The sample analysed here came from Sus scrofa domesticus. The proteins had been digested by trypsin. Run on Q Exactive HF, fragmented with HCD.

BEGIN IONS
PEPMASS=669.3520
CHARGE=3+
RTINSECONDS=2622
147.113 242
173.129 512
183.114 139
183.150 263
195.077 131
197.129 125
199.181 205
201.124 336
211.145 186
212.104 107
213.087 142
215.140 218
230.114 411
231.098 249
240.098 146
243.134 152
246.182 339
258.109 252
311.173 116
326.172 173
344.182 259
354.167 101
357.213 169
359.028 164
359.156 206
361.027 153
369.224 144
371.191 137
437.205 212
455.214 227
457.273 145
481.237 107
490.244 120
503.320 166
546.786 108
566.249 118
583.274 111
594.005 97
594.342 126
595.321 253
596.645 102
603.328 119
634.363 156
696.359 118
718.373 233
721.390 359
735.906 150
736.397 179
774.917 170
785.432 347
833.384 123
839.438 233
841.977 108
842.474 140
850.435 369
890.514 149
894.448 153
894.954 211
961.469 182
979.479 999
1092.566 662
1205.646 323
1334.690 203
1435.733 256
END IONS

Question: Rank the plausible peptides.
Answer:
1) VTQELTELIEESMKEVK (confident, 99%)

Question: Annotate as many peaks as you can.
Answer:
* 147.113 = y(1)+
* 173.129 = a(2)+
* 183.114 = b(2)-H2O+
* 197.129 = LT-H2O internal
* 201.124 = b(2)+
* 212.104 = TQ-H2O internal
* 213.087 = TE-H2O internal
* 215.140 = LT internal
* 230.114 = TQ internal
* 231.098 = TE internal
* 240.098 = QE-H2O internal
* 243.134 = EL internal
* 246.182 = y(2)+
* 258.109 = QE internal
* 311.173 = b(3)-H2O+
* 326.172 = ELT-H2O internal
* 344.182 = ELT internal
* 357.213 = y(3)-H2O+
* 359.156 = TQE internal
* 371.191 = QEL internal
* 481.237 = y(8)-H2O++
* 490.244 = y(8)++
* 503.320 = y(4)+
* 546.786 = y(9)++
* 603.328 = y(10)++
* 634.363 = y(5)+
* 718.373 = y(12)++
* 721.390 = y(6)+
* 774.917 = y(13)++
* 839.438 = y(14)++
* 850.435 = y(7)+
* 894.954 = y(15)-NH3++
* 961.469 = y(8)-H2O+
* 979.479 = y(8)+
* 1092.566 = y(9)+
* 1205.646 = y(10)+
* 1334.690 = y(11)+
* 1435.733 = y(12)+

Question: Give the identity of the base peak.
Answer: It is y(8)+ at m/z 979.479: the last 8 residues (EESMKEVK), charge 1+.

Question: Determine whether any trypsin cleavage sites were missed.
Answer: Cleavage did not occur after K14; the total is 1.

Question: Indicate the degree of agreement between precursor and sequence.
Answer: Taking 669.3503 as the calculated m/z, the error equals +2.6 ppm.

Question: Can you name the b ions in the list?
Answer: b2.